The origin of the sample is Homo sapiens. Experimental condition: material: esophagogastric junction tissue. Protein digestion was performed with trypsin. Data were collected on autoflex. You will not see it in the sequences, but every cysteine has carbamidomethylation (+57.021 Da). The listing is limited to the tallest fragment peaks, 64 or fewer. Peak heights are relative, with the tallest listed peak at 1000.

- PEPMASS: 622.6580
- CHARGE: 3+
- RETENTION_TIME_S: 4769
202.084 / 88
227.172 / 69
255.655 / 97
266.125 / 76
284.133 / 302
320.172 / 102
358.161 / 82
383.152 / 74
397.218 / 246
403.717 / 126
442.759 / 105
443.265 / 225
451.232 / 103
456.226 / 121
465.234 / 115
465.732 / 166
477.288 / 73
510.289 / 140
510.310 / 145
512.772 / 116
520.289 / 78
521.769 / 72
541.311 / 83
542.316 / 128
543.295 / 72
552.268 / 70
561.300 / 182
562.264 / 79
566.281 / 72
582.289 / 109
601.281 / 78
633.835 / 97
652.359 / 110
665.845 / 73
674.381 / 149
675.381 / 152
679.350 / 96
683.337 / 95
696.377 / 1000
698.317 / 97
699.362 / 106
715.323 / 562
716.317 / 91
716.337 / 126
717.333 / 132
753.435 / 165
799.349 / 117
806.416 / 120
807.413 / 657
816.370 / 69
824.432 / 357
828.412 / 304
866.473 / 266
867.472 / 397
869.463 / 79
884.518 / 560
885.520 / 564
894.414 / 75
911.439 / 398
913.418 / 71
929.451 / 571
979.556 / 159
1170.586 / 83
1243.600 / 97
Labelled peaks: 227.172 (int(LI)); 255.655 (y4²⁺); 266.125 (y2-H2O); 284.133 (y2); 358.161 (b6²⁺); 397.218 (y3); 456.226 (b8-H2O²⁺); 465.234 (b8²⁺); 510.310 (y4); 512.772 (b9-H2O²⁺); 521.769 (b9²⁺); 541.311 (int(LQWL)); 582.289 (b5-H2O); 633.835 (y10²⁺); 679.350 (y5-NH3); 696.377 (y5); 715.323 (b6); 807.413 (y6-NH3); 824.432 (y6); 828.412 (b7); 911.439 (b8-H2O); 929.451 (b8); 1170.586 (b10)
Best candidate: EKDNIDITLQWLIQH [confident]
Calculated monoisotopic mass: 1864.9683 Da
Cleavages seen: 9 of 14
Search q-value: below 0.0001
Measured neutral mass: 1864.952 Da
Peptide ends: one end was not made by the enzyme
Order not fixed by the main ion series: E1-I5, Q14-H15